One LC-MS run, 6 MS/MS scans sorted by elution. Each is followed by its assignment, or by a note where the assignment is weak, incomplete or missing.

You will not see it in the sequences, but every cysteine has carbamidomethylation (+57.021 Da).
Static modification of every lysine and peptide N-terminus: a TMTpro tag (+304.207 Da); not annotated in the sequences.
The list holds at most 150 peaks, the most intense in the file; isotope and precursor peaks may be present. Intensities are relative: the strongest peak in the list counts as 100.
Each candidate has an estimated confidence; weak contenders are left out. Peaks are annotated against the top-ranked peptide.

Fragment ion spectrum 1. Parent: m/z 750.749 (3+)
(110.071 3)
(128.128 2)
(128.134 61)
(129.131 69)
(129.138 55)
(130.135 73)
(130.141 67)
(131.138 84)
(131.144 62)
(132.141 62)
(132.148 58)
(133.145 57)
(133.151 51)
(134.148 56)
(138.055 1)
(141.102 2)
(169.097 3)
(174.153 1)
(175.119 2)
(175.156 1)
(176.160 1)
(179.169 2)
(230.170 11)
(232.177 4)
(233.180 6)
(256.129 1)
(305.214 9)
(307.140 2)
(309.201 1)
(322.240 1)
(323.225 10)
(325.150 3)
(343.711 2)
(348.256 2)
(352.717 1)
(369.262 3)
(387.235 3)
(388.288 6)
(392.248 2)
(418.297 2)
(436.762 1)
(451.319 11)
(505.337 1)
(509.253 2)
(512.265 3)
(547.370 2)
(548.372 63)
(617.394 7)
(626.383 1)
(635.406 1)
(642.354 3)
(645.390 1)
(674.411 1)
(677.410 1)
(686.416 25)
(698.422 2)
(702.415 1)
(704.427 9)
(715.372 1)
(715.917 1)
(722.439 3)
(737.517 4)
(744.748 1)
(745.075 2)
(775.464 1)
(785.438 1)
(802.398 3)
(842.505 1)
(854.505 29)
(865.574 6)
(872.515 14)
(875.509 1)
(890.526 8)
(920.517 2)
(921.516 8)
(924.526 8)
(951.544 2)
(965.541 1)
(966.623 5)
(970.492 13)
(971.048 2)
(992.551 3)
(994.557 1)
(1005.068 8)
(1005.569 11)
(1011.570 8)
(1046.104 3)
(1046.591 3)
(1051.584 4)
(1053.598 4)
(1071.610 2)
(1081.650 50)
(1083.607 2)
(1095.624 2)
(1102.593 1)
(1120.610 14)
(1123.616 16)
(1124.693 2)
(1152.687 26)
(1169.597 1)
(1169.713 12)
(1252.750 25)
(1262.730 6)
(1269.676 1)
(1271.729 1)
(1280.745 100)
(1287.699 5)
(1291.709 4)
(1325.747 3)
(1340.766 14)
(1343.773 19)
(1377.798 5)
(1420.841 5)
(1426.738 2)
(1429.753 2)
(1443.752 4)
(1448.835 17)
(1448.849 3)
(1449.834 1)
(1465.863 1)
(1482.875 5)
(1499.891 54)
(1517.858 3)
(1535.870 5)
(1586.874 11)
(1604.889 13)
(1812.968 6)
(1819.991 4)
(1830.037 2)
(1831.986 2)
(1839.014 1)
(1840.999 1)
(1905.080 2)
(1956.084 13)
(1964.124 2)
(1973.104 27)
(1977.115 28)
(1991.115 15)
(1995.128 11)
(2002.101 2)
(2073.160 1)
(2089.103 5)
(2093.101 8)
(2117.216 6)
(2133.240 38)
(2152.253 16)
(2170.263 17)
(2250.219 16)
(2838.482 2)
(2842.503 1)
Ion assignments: y1 +K (451.319); y2 +P (548.372); y3 +S(ph) (715.372); y4 +S (802.398); y6 +PA (970.492); y8 +AQ (1169.597); b1 +K (737.517); b1++ (369.262); b2 +Q (865.574); b3 +T (966.623); b4 +D (1081.650); b5 +A (1152.687); b6 +Q (1280.745); b7 +P (1377.798); b8 +A (1448.835); b9 +S (1535.870); y3-H3PO4 (617.394); y3-H3PO4++ (309.201); y4-H3PO4 (704.427); y4-H3PO4++ (352.717); y5-H3PO4 (775.464); y6-H3PO4 (872.515); y6-H3PO4++ (436.762); y8-H3PO4 (1071.610); b6-H2O (1262.730); b8-H2O++ (715.917); b9-H2O (1517.858); b10-H3PO4 (1604.889); a5 (1124.693); a6 (1252.750); a8 (1420.841); prec-H2O+++ (744.748); prec-NH3+++ (745.075); prec (2250.219); internal PAS (256.129); whole tag (305.214); reporter (128.128); reporter (128.134); reporter (129.131); reporter (129.138); reporter (130.135); reporter (130.141); reporter (131.138); reporter (131.144); reporter (132.141); reporter (132.148); reporter (133.145); reporter (133.151); reporter (134.148); b8 13C (1449.834)
Top candidate: KQTDAQPASS(ph)PK 98%
Organism: Rattus norvegicus

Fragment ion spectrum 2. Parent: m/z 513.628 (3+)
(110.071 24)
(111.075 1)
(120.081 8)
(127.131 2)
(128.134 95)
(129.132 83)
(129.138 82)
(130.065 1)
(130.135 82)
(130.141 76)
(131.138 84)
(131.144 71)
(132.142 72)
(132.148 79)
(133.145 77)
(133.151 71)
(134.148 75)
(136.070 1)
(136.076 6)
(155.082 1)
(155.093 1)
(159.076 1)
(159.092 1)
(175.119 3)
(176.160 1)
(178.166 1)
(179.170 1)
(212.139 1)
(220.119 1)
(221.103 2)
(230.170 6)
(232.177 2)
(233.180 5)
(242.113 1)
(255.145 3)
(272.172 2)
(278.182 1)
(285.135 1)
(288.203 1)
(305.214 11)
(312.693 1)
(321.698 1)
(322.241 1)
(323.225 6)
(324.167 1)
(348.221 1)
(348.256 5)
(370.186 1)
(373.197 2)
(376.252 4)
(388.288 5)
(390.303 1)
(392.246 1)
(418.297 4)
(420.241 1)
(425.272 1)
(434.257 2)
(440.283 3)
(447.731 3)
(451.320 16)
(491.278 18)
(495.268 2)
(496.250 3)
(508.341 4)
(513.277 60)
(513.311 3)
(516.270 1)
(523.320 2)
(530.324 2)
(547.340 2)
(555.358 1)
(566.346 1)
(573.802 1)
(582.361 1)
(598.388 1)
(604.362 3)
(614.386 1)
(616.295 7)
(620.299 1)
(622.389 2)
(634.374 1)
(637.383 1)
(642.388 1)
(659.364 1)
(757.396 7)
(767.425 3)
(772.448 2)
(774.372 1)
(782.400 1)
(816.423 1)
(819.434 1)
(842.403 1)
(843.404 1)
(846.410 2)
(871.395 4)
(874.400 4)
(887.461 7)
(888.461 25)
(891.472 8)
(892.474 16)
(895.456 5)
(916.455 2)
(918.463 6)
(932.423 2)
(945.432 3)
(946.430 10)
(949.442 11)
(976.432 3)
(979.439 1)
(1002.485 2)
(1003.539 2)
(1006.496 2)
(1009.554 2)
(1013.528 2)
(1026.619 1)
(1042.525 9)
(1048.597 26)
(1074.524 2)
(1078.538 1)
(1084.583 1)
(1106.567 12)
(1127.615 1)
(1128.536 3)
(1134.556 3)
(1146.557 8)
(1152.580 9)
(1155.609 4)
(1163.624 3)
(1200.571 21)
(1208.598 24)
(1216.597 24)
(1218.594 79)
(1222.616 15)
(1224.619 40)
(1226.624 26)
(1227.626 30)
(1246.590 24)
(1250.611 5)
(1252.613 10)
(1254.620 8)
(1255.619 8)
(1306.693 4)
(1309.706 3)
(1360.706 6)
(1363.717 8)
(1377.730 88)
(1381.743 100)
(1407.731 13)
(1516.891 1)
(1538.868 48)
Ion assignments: y1 +K (451.320); y2 +G (508.341); y3 +E(na) (659.364); y4 +L (772.448); y6 +LY (1048.597); y7 +D (1163.624); b1 +A (376.252); b2 +D (491.278); b3 +L (604.362); b4 +Y (767.425); y7-NH3++ (573.802); b6-H2O (1013.528); a1 (348.256); prec (1538.868); imm Y (136.076); whole tag (305.214); reporter (127.131); reporter (128.134); reporter (129.132); reporter (129.138); reporter (130.135); reporter (130.141); reporter (131.138); reporter (131.144); reporter (132.142); reporter (132.148); reporter (133.145); reporter (133.151); reporter (134.148)
Top candidate: ADLYLEGK with a sodium ion in place of a proton (+21.982 Da); the site is not settled 40%

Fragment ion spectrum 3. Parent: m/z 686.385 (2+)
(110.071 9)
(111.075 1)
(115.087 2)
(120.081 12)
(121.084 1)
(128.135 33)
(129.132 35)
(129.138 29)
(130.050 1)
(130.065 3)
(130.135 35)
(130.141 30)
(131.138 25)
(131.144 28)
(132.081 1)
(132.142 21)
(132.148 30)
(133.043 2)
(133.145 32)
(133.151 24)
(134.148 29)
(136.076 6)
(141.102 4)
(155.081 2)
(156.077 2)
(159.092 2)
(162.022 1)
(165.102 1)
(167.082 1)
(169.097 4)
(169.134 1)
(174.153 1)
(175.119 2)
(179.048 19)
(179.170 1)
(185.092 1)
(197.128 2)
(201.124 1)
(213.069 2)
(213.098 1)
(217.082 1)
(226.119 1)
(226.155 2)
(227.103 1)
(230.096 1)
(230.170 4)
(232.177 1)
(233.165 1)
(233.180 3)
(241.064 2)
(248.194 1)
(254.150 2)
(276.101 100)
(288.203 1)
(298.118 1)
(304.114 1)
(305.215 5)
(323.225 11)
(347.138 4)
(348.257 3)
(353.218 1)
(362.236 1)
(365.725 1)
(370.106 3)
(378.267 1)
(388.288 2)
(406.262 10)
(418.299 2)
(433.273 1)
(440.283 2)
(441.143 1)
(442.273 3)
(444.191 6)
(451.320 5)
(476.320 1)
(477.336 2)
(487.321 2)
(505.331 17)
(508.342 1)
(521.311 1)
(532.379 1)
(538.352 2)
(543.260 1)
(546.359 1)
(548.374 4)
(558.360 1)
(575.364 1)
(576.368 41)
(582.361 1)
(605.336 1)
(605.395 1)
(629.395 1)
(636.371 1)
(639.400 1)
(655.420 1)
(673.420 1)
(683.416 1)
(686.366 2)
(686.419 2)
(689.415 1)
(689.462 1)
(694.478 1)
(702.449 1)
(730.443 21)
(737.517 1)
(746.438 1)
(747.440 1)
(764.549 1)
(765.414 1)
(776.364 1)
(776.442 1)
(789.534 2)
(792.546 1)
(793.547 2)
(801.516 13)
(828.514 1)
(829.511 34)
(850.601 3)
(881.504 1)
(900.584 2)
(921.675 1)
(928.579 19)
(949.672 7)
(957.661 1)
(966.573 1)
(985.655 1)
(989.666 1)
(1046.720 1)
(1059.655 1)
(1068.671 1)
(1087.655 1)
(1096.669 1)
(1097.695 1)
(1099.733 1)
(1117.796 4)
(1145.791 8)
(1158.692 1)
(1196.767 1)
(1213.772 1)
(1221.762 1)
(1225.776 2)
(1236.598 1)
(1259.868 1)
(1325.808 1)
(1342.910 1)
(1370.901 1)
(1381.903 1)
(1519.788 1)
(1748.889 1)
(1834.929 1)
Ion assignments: y1 +C (179.048); y2 +P (276.101); y3 +A (347.138); y4 +P (444.191); y5 +V (543.260); b1 +T (406.262); b2 +V (505.331); b3 +A (576.368); b4 +P (673.420); b5 +G (730.443); b6 +V (829.511); b7 +V (928.579); b9 +PA (1096.669); b2-H2O (487.321); b3-H2O (558.360); a1 (378.267); a2 (477.336); a3 (548.374); a5 (702.449); a6 (801.516); a7 (900.584); a9 (1068.671); internal AP-CO (141.102); internal PG (155.081); internal AP (169.097); internal VP-CO (169.134); internal VP (197.128); internal APG (226.119); internal PGV (254.150); internal PGVV (353.218); internal PGVVPA (521.311); imm C(cam) (133.043); whole tag (305.215); reporter (128.135); reporter (129.132); reporter (129.138); reporter (130.135); reporter (130.141); reporter (131.138); reporter (131.144); reporter (132.142); reporter (132.148); reporter (133.145); reporter (133.151); reporter (134.148)
Top candidate: TVAPGVVPAPC 99%

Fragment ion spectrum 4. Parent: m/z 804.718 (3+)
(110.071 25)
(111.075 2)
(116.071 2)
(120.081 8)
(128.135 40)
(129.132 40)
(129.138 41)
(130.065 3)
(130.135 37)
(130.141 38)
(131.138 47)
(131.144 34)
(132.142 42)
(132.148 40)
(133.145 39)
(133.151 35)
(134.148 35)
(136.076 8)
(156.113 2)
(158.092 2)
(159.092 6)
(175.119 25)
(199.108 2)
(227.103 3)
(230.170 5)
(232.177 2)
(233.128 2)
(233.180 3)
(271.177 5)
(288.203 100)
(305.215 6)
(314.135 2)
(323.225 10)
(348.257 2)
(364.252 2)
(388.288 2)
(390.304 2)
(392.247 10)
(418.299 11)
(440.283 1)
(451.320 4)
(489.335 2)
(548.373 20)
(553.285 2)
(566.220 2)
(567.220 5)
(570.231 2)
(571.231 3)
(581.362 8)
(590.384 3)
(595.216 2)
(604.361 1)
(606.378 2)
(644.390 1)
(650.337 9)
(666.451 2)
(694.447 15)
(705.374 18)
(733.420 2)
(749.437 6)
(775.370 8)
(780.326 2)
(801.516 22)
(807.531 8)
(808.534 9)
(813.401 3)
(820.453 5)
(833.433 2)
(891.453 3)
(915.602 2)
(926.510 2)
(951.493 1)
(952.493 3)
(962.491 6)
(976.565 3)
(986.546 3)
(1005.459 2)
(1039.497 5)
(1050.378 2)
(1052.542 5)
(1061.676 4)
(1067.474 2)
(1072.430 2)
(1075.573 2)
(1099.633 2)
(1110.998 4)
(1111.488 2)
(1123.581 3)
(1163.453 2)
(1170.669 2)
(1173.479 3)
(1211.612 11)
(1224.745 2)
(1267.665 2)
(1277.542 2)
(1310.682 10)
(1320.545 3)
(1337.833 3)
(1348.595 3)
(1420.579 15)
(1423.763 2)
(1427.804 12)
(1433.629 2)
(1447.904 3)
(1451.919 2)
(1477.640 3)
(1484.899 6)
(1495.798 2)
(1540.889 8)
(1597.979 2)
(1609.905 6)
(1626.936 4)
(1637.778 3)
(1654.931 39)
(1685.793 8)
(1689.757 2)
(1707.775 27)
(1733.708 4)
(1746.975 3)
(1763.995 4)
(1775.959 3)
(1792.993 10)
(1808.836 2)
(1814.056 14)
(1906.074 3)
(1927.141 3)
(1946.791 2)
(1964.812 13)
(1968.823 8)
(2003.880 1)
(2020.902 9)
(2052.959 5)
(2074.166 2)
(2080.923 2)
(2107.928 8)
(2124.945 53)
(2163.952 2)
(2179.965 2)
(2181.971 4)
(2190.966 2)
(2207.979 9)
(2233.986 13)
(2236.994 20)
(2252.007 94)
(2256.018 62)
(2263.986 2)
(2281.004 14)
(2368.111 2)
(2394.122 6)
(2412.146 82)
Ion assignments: y1 +R (175.119); y2 +I (288.203); y7 (775.370); y14 (1707.775); y17 +PTD (2020.902); b1 +S (392.247); b4 +PTD (705.374); b5 +W (891.453); b6 +A (962.491); b7 +L (1075.573); b11 (1637.778); b13 +GN (1808.836); b16 +SND (2124.945); y1-NH3 (158.092); y2-NH3 (271.177); y9-NH3 (1072.430); y10-NH3 (1173.479); y11-NH3 (1320.545); y12-NH3 (1433.629); y14-H2O (1689.757); y17-NH3 (2003.880); b16-NH3 (2107.928); a1 (364.252); prec (2412.146); internal PTD (314.135); imm F (120.081); imm Y (136.076); imm W (159.092); whole tag (305.215); reporter (128.135); reporter (129.132); reporter (129.138); reporter (130.135); reporter (130.141); reporter (131.138); reporter (131.144); reporter (132.142); reporter (132.148); reporter (133.145); reporter (133.151); reporter (134.148)
Top candidate: SPTDWALFTYEGNSNDIR, carrying a sodium ion in place of a proton (+21.982 Da) at an undetermined site 40%

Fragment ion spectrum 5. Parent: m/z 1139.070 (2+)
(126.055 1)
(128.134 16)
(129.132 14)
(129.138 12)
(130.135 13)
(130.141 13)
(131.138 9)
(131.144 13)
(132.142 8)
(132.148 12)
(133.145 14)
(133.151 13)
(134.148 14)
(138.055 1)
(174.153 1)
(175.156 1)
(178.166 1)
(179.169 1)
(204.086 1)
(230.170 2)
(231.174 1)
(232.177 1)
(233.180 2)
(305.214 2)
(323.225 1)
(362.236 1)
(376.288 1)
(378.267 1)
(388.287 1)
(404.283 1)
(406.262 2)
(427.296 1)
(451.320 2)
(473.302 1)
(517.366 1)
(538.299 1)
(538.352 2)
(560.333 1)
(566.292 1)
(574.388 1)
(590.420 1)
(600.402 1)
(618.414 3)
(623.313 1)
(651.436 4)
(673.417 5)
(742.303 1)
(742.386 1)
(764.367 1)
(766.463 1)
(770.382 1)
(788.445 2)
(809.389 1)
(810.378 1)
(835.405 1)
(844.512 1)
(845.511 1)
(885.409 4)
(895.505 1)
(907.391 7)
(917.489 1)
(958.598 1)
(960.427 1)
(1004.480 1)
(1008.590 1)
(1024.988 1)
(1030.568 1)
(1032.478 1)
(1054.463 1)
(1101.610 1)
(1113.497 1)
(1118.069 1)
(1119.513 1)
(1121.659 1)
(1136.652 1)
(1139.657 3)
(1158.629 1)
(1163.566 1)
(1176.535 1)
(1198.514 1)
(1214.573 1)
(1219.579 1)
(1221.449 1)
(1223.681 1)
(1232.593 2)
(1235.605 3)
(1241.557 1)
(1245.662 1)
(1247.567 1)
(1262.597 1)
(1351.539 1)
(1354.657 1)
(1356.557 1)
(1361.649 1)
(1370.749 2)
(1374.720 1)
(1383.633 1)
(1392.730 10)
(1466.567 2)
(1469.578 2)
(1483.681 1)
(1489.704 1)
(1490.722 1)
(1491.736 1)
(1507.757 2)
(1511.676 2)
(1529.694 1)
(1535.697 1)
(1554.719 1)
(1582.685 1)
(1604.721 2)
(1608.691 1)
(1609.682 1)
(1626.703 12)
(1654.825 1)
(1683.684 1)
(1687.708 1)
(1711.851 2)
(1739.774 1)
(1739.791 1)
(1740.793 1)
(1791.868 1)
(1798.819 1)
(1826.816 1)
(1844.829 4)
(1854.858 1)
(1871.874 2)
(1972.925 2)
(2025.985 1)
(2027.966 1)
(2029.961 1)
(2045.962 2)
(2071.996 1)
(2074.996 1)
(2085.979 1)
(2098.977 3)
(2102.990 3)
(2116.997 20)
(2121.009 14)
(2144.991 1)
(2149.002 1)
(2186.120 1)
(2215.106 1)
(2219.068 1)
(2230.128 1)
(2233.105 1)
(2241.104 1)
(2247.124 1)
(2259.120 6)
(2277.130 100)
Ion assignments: y1 +K (451.320); y2 +S (538.352); y3 +I (651.436); y4 +D (766.463); y5 +E(na) (917.489); y6 +L (1030.568); y7 +A (1101.610); y8 +G (1158.629); y9 +S (1245.662); y10 +F (1392.730); y11 +D (1507.757); y12 +F (1654.825); y13 +G (1711.851); y14 +C (1871.874); b1 +T (406.262); b2 +C (566.292); b3 +G (623.313); b4 +F (770.382); b5 +D (885.409); b6 +F (1032.478); b7 +S (1119.513); b8 +G (1176.535); b9 +A (1247.567); b11 +LE(na) (1511.676); b12 +D (1626.703); b13 +I (1739.791); b14 +S (1826.816); y10-H2O (1374.720); y11-NH3 (1490.722); y14-NH3 (1854.858); b12-H2O (1608.691); a1 (378.267); a2 (538.299); a4 (742.386); a6 (1004.480); a9 (1219.579); a11 (1483.681); a14 (1798.819); prec (2277.130); whole tag (305.214); reporter (128.134); reporter (129.132); reporter (129.138); reporter (130.135); reporter (130.141); reporter (131.138); reporter (131.144); reporter (132.142); reporter (132.148); reporter (133.145); reporter (133.151); reporter (134.148); y11-NH3 13C (1491.736); b12-H2O 13C (1609.682); b13 13C (1740.793)
Top candidate: TCGFDFSGALEDISK and a sodium ion in place of a proton (+21.982 Da), position not fixed by the fragments 90%

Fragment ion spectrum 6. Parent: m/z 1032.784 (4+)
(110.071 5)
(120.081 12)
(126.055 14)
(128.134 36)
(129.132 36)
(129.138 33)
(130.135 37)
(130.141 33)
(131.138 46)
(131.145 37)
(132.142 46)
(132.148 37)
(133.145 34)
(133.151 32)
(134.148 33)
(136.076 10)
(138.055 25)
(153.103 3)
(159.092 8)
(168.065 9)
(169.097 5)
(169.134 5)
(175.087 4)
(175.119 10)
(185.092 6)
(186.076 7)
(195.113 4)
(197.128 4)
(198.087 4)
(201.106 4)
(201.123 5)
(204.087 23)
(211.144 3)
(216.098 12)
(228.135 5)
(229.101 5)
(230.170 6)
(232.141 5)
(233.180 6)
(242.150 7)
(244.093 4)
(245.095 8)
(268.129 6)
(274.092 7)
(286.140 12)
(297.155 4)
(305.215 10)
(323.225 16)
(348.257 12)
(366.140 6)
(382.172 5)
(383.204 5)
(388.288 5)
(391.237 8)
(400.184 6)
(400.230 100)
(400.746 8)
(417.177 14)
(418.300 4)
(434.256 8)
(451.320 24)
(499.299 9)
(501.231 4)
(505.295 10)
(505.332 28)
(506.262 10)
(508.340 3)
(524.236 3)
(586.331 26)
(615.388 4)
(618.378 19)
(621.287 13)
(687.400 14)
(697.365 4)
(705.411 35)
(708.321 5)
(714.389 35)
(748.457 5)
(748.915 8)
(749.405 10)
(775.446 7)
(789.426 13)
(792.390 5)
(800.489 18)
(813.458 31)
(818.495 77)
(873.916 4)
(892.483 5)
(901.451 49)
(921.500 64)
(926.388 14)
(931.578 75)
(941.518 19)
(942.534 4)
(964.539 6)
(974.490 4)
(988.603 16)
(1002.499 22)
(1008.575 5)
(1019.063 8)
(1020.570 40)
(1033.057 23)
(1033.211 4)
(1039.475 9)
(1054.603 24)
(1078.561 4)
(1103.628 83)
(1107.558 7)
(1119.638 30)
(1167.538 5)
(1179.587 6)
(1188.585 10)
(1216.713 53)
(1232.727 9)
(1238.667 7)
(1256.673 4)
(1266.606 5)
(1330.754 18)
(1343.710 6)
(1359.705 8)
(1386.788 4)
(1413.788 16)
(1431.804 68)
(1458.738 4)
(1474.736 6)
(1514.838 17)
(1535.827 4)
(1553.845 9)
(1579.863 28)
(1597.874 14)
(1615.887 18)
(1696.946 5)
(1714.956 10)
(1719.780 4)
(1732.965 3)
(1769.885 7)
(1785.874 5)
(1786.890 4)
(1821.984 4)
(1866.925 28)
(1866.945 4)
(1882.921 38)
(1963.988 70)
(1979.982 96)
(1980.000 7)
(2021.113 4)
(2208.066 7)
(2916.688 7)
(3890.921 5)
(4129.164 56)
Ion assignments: y1 +R (175.119); y2 +G (232.141); y4 +PA (400.230); y5 +V (499.299); y6 +S (586.331); y7 +Q (714.389); y8 +V (813.458); y9 +Q (941.518); y10 +L (1054.603); y11 +W(ox) (1256.673); y12 +S (1343.710); y13 +D (1458.738); y16 +PVD (1769.885); y17 +P (1866.925); y18 +P (1963.988); y20 +PM(ox) (2208.066); b1 +E (434.256); b2 +A (505.295); b3 +L (618.378); b4 +S (705.411); b5 +I (818.495); b6 +I (931.578); b7 +G (988.603); b8 +D (1103.628); b9 +I (1216.713); b10 +N (1330.754); b11 +T (1431.804); b14 +TTV (1732.965); y4-NH3 (383.204); y7-NH3 (697.365); y11-H2O (1238.667); b4-H2O (687.400); b5-H2O (800.489); b11-H2O (1413.788); b12-H2O (1514.838); b13-H2O (1615.887); b14-H2O (1714.956); internal PA (169.097); internal PV-CO (169.134); internal PP (195.113); internal PV (197.128); internal NT-H2O (198.087); internal LS (201.123); internal NT (216.098); internal IN (228.135); internal LQ (242.150); internal PM(ox) (245.095); internal IGD (286.140); internal PPPV (391.237); internal GDIN (400.184); internal PPPVD (506.262); internal PPVDD (524.236); internal PPPVDD (621.287); imm W (159.092); whole tag (305.215); reporter (128.134); reporter (129.132); reporter (129.138); reporter (130.135); reporter (130.141); reporter (131.138); reporter (131.145); reporter (132.142); reporter (132.148); reporter (133.145); reporter (133.151); reporter (134.148)
Top candidate: EALSIIGDINTTTVSTPM(ox)PPPVDDSW(ox)LQVQSVPAGR 45%; else EALSIIGDINTTTVSTPMP(ox)PPVDDSW(ox)LQVQSVPAGR 10%; else EALSIIGDINTTTVSTPMPP(ox)PVDDSW(ox)LQVQSVPAGR 5%; else EALSIIGDINTTTVSTP(ox)MPPPVDDSW(ox)LQVQSVPAGR 5%

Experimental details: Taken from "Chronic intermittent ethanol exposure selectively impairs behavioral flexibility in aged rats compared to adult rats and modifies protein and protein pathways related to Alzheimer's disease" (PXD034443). The sample derives from Rattus norvegicus. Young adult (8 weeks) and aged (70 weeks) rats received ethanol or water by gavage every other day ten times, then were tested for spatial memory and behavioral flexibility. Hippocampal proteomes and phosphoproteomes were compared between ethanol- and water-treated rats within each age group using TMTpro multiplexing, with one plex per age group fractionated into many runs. Experimental condition: material: hippocampus; time: aged (70 weeks old at start); tmt mix: ethanol gavage and water gavage rats; fraction: 2. Proteins were digested with trypsin. The mass spectrometer used for acquisition was Q Exactive HF.